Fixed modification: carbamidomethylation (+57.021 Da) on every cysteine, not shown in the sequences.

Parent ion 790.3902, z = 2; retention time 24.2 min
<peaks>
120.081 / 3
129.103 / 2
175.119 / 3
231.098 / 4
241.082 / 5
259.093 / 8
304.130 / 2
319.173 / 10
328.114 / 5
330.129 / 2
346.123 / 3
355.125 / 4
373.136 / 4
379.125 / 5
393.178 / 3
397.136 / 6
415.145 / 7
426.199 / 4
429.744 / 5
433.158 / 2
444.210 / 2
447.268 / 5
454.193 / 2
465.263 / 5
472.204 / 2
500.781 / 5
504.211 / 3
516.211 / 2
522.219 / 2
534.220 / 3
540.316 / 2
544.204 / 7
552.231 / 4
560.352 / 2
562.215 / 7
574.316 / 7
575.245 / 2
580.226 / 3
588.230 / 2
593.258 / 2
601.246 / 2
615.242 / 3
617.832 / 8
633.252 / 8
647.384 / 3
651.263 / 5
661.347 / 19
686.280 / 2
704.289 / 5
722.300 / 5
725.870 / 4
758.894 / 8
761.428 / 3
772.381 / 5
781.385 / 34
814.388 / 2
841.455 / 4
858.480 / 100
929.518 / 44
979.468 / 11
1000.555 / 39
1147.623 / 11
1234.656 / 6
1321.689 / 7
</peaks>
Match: EESSFAAPNSLKGSR - near certain
Mods: none
Error: +1.3 ppm
Explained intensity: 82%
Measured neutral mass: 1578.766 Da
Stretches of unproven order: G13-S14
Explained peaks: 175.119 y1; 319.173 y3; 447.268 y4; 560.352 y5; 647.384 y6; 761.428 y7; 858.480 y8; 429.744 y8++; 929.518 y9; 465.263 y9++; 1000.555 y10; 500.781 y10++; 1147.623 y11; 574.316 y11++; 1234.656 y12; 617.832 y12++; 1321.689 y13; 661.347 y13++; 725.870 y14++; 259.093 b2; 346.123 b3; 433.158 b4; 580.226 b5; 651.263 b6; 722.300 b7; 841.455 y8-NH3; 241.082 b2-H2O; 328.114 b3-H2O; 415.145 b4-H2O; 562.215 b5-H2O; 633.252 b6-H2O; 704.289 b7-H2O; 231.098 a2; 552.231 a5; 781.385 precursor-H2O++; 393.178 internal-SSFA; 540.316 internal-PNSLK; 120.081 immonium F

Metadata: Fragmentation was carried out by HCD. Sample: chemically synthesised peptides.